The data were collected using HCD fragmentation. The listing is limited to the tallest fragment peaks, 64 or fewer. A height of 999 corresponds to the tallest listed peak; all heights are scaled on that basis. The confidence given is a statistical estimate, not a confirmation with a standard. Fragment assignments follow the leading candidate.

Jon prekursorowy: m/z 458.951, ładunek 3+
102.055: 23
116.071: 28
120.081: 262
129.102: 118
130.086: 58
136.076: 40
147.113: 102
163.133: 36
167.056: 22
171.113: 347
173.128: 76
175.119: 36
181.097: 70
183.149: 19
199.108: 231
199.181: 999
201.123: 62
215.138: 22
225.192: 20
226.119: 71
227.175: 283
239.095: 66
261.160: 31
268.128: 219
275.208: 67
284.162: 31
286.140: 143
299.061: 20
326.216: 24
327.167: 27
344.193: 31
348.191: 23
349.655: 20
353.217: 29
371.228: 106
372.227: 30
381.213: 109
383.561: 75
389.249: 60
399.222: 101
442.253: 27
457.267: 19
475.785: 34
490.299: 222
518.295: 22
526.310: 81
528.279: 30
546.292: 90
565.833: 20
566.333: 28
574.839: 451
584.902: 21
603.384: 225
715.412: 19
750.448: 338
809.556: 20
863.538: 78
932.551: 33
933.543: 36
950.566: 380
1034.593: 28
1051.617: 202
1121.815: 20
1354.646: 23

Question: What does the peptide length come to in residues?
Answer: Residue count: 12.

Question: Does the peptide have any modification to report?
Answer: Negative.

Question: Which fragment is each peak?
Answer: {"y1": 147.113, "y2": 275.208, "y3": 389.249, "y4": 490.299, "y5": 603.384, "y6": 750.448, "y7": 863.538, "y8": 950.566, "y8^2+": 475.785, "y9": 1051.617, "y9^2+": 526.310, "y10^2+": 574.839, "y10^3+": 383.561, "b2": 227.175, "y1-H2O": 129.102, "y1-NH3": 130.086, "y3-NH3": 372.227, "y8-H2O": 932.551, "y8-NH3": 933.543, "y9-NH3": 1034.593, "y10-H2O^2+": 565.833, "y10-NH3^2+": 566.333, "a2": 199.181, "internal-PT-CO": 171.113, "internal-SI-CO": 173.128, "internal-PT-H2O": 181.097, "internal-PT": 199.108, "internal-SI": 201.123, "internal-LT": 215.138, "internal-IF": 261.160, "internal-PTS-H2O": 268.128, "internal-PTS": 286.140, "internal-TNK": 344.193, "internal-SIF": 348.191, "internal-LPTS": 399.222, "internal-PTSIF": 546.292, "Imm-F": 120.081}

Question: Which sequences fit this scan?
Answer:
* ILPTSIFLTNKK (99%)